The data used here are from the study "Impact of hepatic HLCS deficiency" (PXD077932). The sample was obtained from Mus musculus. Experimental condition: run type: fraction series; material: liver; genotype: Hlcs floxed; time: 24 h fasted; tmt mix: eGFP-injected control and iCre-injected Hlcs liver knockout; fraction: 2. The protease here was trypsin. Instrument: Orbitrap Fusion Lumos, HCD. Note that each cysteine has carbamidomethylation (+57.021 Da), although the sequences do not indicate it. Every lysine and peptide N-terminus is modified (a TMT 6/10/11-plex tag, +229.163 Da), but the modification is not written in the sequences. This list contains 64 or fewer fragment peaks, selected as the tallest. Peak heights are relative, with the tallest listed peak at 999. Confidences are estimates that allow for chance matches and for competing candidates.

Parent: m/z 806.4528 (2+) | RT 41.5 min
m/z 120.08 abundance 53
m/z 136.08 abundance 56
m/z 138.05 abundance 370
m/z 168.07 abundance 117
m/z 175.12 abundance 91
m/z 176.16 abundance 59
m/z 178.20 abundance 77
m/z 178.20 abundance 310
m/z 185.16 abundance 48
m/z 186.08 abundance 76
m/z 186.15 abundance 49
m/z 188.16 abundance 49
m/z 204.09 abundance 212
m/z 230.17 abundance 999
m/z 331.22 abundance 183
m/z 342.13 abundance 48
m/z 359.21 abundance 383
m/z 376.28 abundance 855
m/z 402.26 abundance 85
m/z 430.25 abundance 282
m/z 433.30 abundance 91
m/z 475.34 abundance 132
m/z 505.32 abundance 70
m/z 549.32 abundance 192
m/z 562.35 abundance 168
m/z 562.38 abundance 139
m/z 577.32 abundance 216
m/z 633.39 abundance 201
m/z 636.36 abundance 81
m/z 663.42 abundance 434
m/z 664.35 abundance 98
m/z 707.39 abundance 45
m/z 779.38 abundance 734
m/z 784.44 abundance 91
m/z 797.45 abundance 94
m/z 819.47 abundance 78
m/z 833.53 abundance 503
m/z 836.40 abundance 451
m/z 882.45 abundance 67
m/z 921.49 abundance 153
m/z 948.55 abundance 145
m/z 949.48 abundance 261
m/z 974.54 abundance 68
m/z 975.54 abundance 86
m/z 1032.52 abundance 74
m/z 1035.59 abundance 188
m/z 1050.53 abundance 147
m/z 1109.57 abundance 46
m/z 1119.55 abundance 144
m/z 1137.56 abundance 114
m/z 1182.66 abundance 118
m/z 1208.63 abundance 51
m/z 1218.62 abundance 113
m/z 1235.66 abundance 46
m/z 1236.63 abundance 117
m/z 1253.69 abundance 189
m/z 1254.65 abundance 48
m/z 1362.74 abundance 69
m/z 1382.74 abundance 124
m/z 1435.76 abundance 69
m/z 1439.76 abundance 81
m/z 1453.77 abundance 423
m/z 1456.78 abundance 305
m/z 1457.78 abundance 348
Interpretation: EAFSDGITSVK
Probability: 99%
Lower-ranked matches: none
Modifications: only the fixed ones
Precursor mass error: -0.7 ppm
Precursor neutral mass: 1610.891 Da
Residues whose order the peaks leave open: none
Fragment matches: 230.17 [cleaved tag]; 376.28 [y1]; 779.38 [b5]; 833.53 [y6]; 836.40 [b6]; 663.42 [y4]; 359.21 [b1]; 430.25 [b2]; 949.48 [b7]; 577.32 [b3]; 549.32 [a3]; 1253.69 [y10]; 1035.59 [y8]; 331.22 [a1]; 921.49 [a7]; 1050.53 [b8]; 948.55 [y7]; 1119.55 [b9-H2O]; 562.38 [y3]; 475.34 [y2]; 1182.66 [y9]; 1236.63 [b10]; 1137.56 [b9]; 1218.62 [b10-H2O]; 664.35 [b4]; 797.45 [precursor-H2O 2+]; 402.26 [a2]; 636.36 [a4]; 1032.52 [b8-H2O]; 120.08 [immonium F]; 1208.63 [a10]; 1109.57 [a9]